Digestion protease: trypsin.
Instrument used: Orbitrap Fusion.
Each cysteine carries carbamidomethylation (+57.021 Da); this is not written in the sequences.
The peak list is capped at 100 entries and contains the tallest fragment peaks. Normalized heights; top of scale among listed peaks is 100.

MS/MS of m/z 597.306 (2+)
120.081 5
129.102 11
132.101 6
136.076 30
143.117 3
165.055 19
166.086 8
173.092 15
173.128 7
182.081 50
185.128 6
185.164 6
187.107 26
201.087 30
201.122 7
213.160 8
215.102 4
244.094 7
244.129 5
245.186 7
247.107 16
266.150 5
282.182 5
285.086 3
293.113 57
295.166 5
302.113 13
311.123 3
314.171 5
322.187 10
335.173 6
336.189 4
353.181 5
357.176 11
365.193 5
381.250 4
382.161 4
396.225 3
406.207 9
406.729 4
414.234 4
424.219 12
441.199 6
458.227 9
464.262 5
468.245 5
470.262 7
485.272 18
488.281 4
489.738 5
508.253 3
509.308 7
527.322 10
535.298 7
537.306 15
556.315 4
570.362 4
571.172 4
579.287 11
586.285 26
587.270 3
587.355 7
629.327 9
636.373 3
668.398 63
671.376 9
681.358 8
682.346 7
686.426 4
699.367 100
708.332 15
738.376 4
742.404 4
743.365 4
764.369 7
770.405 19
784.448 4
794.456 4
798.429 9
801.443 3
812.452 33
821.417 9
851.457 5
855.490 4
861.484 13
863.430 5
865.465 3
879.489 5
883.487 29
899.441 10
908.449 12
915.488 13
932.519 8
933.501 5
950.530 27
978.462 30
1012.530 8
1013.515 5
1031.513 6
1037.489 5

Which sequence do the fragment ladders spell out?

In neutral form, the 2+ precursor at m/z 597.306 has a mass of 1192.597 Da.

y ladder (C-terminus first), start = water + proton (19.018):
y1 182.081: +163.063 = Y
y2 311.123: +129.042 = E
y3 382.161: +71.038 = A
Spacing between the final y ion and MH+: 811.44 = a gap of unknown composition

b series, N-terminal residue first, counted from a proton (1.007):
b2 215.102: +214.095 = a gap (could be D + V, in either order)
b4 458.227: +243.125 = a gap (could be D + K, or R + S, in either order)
b5 586.285: +128.058 = Q
b6 699.367: +113.082 = L/I
b7 812.452: +113.085 = L/I
b8 883.487: +71.035 = A
b9 1012.530: +129.043 = E
Delta mass, final b ion to full peptide (MH+ minus water): 163.06 = Y

Result: (214.095 Da)(243.125 Da)QLLAEY, incomplete where a mass is shown. Read L as L or I.

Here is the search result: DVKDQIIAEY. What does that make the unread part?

Gap 214.095 -> DV (214.095)
Gap 243.125 -> KD (243.122)
Its calculated mass is 1192.598 Da, and the precursor gives 1192.597.

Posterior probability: 0.99
Interpreted peaks: 136.076 Imm-Y; 182.081 y1+; 187.107 a2+; 215.102 b2+; 293.113 y2-H2O+; 311.123 y2+; 314.171 IAE internal; 357.176 DQI internal; 382.161 y3+; 406.729 b7++; 441.199 b4-NH3+; 458.227 b4+; 470.262 DQII internal; 485.272 KDQI internal; 586.285 b5+; 671.376 a6+; 681.358 b6-H2O+; 682.346 b6-NH3+; 699.367 b6+; 812.452 b7+; 855.490 a8+; 883.487 b8+; 1012.530 b9+